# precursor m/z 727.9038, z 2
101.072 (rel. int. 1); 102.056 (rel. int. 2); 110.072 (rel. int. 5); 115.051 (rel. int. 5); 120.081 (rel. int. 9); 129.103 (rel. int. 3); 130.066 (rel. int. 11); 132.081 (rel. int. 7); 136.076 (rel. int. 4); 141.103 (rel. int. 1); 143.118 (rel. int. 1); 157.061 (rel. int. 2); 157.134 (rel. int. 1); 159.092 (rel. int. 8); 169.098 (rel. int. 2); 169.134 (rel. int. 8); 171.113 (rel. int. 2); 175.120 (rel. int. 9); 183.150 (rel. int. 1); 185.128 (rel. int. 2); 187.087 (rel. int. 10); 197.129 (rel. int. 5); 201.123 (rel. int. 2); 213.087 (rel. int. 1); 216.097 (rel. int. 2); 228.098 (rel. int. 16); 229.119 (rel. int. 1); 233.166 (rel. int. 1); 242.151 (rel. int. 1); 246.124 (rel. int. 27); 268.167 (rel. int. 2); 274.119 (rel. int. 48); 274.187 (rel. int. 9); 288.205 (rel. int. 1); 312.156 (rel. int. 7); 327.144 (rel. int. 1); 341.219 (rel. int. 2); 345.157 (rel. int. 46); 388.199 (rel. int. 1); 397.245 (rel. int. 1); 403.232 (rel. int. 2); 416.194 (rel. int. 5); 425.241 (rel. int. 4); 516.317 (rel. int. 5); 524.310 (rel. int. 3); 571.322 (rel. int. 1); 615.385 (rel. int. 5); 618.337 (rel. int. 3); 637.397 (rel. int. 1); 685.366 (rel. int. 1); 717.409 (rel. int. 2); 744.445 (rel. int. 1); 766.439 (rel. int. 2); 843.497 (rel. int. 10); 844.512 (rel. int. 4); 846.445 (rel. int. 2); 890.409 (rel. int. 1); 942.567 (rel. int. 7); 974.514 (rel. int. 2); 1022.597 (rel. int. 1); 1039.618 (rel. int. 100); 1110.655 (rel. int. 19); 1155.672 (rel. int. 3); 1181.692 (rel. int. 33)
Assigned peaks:
y1 175.120
y2 274.187
y3 403.232
y4 516.317
y5 615.385
y7 843.497
y8 942.567
y9 1039.618
y10 1110.655
y11 1181.692
b2 274.119
b3 345.157
b4 416.194
y9-NH3 1022.597
b3-H2O 327.144
a2 246.124
a4 388.199
internal AP-CO 141.103
internal AP 169.098
internal PV-CO 169.134
internal PV 197.129
internal DL-CO 201.123
internal DL 229.119
internal APV 268.167
internal PVD 312.156
internal PVDL 425.241
internal PVDLV 524.310
internal PVDLVL 637.397
imm. E 102.056
imm. W 159.092
Rank 1: SWAAPVDLVLEVR (confidence 99%)
Calculated monoisotopic mass: 1453.7929 Da
Cleavages seen: 10 of 12
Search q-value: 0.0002
From protein: Enhanced intracellular survival protein (eis1, A0ABY3YVV7)
Residues: 306-318
Measured neutral mass: 1453.793 Da
Residues the ladder does not order: S1-W2, D7-L8

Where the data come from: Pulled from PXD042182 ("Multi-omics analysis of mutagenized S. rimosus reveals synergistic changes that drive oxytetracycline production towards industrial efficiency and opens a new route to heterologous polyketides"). The sample derives from Streptomyces rimosus subsp. rimosus. Sample details: material: cells. The peptides result from digestion with trypsin. The spectra were recorded on Q Exactive HF. Fragments with a clear isotope pattern were recalculated as singly charged ions.